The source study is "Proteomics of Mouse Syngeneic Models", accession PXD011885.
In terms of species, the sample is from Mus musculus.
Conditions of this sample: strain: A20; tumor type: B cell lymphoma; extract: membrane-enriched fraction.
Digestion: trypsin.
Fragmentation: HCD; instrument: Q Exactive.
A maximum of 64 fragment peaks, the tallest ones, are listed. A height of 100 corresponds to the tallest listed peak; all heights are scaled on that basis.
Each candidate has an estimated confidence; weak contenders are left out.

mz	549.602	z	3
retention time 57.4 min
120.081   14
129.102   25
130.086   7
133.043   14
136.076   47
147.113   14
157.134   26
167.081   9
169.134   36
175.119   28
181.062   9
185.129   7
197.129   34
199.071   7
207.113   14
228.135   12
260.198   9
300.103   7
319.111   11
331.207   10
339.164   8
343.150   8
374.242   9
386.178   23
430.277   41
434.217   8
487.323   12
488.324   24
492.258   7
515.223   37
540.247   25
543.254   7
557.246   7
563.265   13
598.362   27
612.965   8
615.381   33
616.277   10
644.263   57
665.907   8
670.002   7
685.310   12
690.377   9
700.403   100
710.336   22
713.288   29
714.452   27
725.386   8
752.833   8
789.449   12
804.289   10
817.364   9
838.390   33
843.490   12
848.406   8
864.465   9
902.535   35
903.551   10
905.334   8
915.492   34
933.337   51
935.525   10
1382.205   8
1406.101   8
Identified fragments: 147.113 [y1 +K]; 260.198 [y2 +I]; 374.242 [y3 +N]; 487.323 [y4 +L]; 615.381 [y5 +Q]; 714.452 [y6 +V]; 843.490 [y7 +E]; 386.178 [b3 +RND]; 515.223 [b4 +E]; 644.263 [b5 +E]; 804.289 [b6 +C[Carbamidomethyl]]; 933.337 [b7 +E]; 129.102 [y1-H2O]; 130.086 [y1-NH3]; 598.362 [y5-NH3]; 133.043 [immonium C(cam)]
Rank 1: RNDEEC[Carbamidomethyl]EVQLNIK
Probability: 99%
Other possibilities: none in contention
Calculated mass: 1645.7730 Da | Matched intensity: 31% | Backbone bonds with an ion: 10 of 12 | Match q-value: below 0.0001 | Taxon: Mus musculus